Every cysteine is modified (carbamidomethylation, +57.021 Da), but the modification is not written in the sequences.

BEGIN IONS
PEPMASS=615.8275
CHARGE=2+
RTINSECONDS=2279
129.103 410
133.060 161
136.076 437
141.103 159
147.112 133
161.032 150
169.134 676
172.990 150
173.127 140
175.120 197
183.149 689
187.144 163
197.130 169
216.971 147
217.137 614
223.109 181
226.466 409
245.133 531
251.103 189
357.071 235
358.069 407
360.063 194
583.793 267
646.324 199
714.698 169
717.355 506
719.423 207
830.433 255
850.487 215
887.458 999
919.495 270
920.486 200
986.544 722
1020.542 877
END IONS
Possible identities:
- LMVGIANDLER - 99%
Modifications: none
Chemical formula: C52H91N15O17S
Calculated mass: 1229.6438 Da
Precursor error: -2.7 ppm
Share of listed intensity explained: 35%
Backbone bonds with an ion: 6 of 10
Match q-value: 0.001
Neutral mass: 1229.640 Da
Order not shown by the fragments: L1-M2, N7-E10
Annotation:
ion	m/z
y8+	887.458
y9+	986.544
a2+	217.137
b2+	245.133
y6+	717.355
y7+	830.433
y5+	646.324
y1+	175.120

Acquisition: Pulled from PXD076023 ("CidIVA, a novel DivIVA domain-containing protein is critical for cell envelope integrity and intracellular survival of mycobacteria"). Conditions of this sample: organism: Mycobacterium smegmatis; material: cell lysate immunoprecipitate; treatment: anti-FLAG pull-down; time: 12 h growth. Peptides were produced with trypsin as the protease. The instrument was orbitrap, and the fragmentation method was HCD.